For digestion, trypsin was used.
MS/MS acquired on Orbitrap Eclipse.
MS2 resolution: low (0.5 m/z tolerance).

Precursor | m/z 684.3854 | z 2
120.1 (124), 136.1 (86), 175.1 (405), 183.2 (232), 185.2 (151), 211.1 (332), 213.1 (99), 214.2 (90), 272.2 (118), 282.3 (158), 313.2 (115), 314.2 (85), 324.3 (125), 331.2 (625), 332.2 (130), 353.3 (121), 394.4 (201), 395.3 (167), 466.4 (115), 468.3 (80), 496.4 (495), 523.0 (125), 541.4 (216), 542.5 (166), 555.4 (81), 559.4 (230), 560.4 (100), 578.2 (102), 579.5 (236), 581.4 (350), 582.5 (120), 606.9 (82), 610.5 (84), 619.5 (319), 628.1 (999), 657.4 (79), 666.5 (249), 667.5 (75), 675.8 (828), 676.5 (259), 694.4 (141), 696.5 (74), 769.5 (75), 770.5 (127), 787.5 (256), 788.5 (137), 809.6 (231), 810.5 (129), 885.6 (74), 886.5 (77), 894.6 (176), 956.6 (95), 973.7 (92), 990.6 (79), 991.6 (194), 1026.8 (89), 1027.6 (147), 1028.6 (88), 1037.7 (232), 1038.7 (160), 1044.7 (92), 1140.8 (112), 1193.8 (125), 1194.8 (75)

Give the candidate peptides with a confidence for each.
LPLAADLDLDRR, near certain, 99%

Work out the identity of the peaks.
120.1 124 ?
136.1 86 ?
175.1 405 y1
183.2 232 a2
185.2 151 ?
211.1 332 b2
213.1 99 ?
214.2 90 ?
272.2 118 ?
282.3 158 ?
313.2 115 y2-H2O
314.2 85 ?
324.3 125 b3
331.2 625 y2
332.2 130 ?
353.3 121 ?
394.4 201 y6^2
395.3 167 b4
466.4 115 b5
468.3 80 ?
496.4 495 ?
523.0 125 y9^2
541.4 216 y4-H2O
542.5 166 ?
555.4 81 ?
559.4 230 y4
560.4 100 y4 isotope
578.2 102 ?
579.5 236 y10^2
581.4 350 b6
582.5 120 b6 isotope
606.9 82 ?
610.5 84 ?
619.5 319 ?
628.1 999 y11^2
657.4 79 y5-NH3
666.5 249 ?
667.5 75 ?
675.8 828 p-H2O^2
676.5 259 b7-H2O
694.4 141 b7
696.5 74 ?
769.5 75 y6-H2O
770.5 127 y6-NH3
787.5 256 y6
788.5 137 y6 isotope
809.6 231 b8
810.5 129 b8 isotope
885.6 74 y7-NH3
886.5 77 ?
894.6 176 a9
956.6 95 ?
973.7 92 y8
990.6 79 ?
991.6 194 ?
1026.8 89 ?
1027.6 147 ?
1028.6 88 ?
1037.7 232 b10
1038.7 160 b10 isotope
1044.7 92 y9
1140.8 112 ?
1193.8 125 b11
1194.8 75 b11 isotope